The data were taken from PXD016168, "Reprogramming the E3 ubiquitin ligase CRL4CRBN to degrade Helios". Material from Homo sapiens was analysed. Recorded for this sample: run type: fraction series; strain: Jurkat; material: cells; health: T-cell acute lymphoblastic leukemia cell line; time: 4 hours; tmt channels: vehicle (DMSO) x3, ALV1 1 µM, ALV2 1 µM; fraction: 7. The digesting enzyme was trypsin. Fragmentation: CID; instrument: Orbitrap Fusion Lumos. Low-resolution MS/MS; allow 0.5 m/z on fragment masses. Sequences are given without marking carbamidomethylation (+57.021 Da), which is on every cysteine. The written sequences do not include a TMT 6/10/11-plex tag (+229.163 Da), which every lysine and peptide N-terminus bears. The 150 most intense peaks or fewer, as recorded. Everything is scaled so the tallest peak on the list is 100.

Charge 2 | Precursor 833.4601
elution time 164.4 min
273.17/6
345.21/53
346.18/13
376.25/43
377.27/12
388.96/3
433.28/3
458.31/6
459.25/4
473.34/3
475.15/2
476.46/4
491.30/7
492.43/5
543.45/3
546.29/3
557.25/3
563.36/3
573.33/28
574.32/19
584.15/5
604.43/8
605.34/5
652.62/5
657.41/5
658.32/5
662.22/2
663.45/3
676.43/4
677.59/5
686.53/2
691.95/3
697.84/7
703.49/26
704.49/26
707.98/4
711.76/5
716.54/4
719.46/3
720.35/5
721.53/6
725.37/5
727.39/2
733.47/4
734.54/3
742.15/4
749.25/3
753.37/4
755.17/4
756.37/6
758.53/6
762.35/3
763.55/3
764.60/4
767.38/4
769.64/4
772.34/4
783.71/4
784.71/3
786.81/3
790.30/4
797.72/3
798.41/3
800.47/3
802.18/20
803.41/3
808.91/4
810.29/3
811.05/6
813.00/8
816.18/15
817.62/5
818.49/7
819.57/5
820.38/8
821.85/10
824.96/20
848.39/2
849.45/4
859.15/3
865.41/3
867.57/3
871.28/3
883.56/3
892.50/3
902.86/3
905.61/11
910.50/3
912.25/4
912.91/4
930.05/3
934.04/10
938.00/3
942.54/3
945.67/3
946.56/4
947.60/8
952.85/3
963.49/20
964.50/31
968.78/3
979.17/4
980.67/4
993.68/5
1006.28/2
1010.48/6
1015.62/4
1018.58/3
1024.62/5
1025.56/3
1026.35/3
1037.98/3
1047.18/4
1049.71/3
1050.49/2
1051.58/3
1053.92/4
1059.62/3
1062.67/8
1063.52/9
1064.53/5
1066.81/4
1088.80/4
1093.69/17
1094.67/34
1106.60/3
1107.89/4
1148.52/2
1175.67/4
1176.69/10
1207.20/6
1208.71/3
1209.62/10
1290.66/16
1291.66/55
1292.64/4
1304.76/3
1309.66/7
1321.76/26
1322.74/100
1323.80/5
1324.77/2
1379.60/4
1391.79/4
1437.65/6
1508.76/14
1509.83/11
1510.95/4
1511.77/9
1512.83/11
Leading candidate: N[Deamidated]LDFQDVLDK
P(correct): 0.99
Close rivals: -
PTMs: deamidation on N1; Mass error: +1.8 ppm; Explained intensity: 25%; Cleavages seen: 9 of 9; Protein match: RNA-splicing ligase RtcB homolog (RTCB, Q9Y3I0); Species: Homo sapiens
Fragment annotation: 345.21 -> b1; 376.25 -> y1; 573.33 -> b3; 1321.76 -> y9; 703.49 -> y4; 963.49 -> b6; 1093.69 -> y7; 1290.66 -> b9; 377.27 -> y1 isotope; 604.43 -> y3; 818.49 -> y5; 491.30 -> y2; 458.31 -> b2; 720.35 -> b4; 1175.67 -> b8; 1304.76 -> y9-NH3; 800.47 -> y5-H2O; 473.34 -> y2-H2O; 1208.71 -> y8; 848.39 -> b5